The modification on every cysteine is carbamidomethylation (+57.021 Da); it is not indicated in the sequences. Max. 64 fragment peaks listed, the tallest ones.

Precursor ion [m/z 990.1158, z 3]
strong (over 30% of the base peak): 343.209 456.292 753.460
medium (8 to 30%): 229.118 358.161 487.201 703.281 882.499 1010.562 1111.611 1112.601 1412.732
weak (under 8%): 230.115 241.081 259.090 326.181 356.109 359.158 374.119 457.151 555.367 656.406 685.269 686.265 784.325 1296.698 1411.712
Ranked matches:
  DIEEDTVDFTDNYDGQTQEPTVLPAR: 99%
PTMs: none; Calculated mass: 2967.3258 Da; Error: -0.1 ppm; Cleavages seen: 14 of 25; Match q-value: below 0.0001; Protein: DNA gyrase subunit A (gyrA, A0ACD4B600); Measured neutral mass: 2967.326 Da
Ion assignments: 343.21 y3, 456.29 y4, 555.37 y5, 656.41 y6, 753.46 y7, 882.50 y8, 1010.56 y9, 1111.61 y10, 1296.70 y12, 1411.71 y13, 229.12 b2, 358.16 b3, 487.20 b4, 703.28 b6, 326.18 y3-NH3, 685.27 b6-H2O, 784.33 b7-H2O, 230.12 internal QT, 241.08 internal EE-H2O, 259.09 internal EE, 356.11 internal EED-H2O, 359.16 internal TQE, 374.12 internal EED

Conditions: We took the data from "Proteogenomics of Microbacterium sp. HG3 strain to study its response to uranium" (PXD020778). The sample derives from Microbacterium sp. Sample conditions: strain: HG3. The digesting enzyme was trypsin. Spectra from Q Exactive HF.